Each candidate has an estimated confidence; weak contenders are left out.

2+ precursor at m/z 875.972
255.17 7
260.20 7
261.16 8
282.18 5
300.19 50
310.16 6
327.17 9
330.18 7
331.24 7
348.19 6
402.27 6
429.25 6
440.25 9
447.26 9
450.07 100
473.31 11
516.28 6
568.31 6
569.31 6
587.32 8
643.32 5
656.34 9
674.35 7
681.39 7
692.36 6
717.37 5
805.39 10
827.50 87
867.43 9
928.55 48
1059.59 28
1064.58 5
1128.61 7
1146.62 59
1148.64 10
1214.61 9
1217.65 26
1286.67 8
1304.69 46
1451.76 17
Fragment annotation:
ion	m/z
y2	260.20
internal IF	261.16
b3-H2O	282.18
b3	300.19
internal IFS-H2O	330.18
y3	331.24
internal IFS	348.19
y4	402.27
b4-H2O	429.25
b4	447.26
y5	473.31
b5-H2O	516.28
b6-H2O	587.32
b7-H2O	674.35
b7	692.36
y15-H2O++	717.37
b8-H2O	805.39
y9	827.50
y10	928.55
y11	1059.59
y12-H2O	1128.61
y12	1146.62
y13	1217.65
y14-H2O	1286.67
y14	1304.69
y15	1451.76
Assignment: SVIFSASMTPGSIAAALK, very strong, 99%
Modifications: none
Theoretical neutral mass: 1749.9335 Da
Intensity explained: 71%
Bonds covered: 11 of 17
Observed mass: 1749.929 Da

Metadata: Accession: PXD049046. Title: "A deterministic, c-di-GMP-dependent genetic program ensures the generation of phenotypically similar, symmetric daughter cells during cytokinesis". The sample derives from Myxococcus xanthus. The sample: material: cells; treatment: biotin 100 µM and cephalexin 35 µg/ml; time: 4 h; medium: 1% CTT liquid medium; extract: streptavidin enrichment of biotinylated proteins, on-bead tryptic digest. Proteolysis was carried out with trypsin. Note that the data were acquired on Orbitrap Exploris 480 with HCD fragmentation.